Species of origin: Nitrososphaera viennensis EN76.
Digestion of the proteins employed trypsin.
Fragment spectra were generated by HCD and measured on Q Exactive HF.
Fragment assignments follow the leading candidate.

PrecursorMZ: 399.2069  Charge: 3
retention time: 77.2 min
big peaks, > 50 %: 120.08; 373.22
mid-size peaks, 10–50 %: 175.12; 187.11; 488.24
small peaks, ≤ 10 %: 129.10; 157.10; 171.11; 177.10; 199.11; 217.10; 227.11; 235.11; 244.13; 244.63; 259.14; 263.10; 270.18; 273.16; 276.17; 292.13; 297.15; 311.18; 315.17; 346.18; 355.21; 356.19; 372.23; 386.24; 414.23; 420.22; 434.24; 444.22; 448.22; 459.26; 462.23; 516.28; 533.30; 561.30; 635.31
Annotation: y1 +R 175.12 | y2 +T 276.17 | y3 +P 373.22 | y3(2+) 187.11 | y4 +D 488.24 | y4(2+) 244.63 | y5 +F 635.31 | b2 +LG 171.11 | b3 +V 270.18 | b5 +SG 414.23 | b6 +F 561.30 | y2-NH3 259.14 | y3-H2O 355.21 | y3-NH3 356.19 | a5 386.24 | a6 533.30 | int(GV-CO) 129.10 | int(GV) 157.10 | int(PT) 199.11 | int(FD-CO) 235.11 | int(GVS) 244.13 | int(FD) 263.10 | int(SGF) 292.13 | imm F 120.08
Top candidate: LGVSGFFDPTR
Match probability: 0.99
Calculated mass: 1194.6033 Da
Error: -3.7 ppm
Bonds covered: 8 of 10
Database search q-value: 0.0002
Protein's organism: Nitrososphaera viennensis
Observed mass: 1194.599 Da
Residues whose order the peaks leave open: L1-G2, S4-G5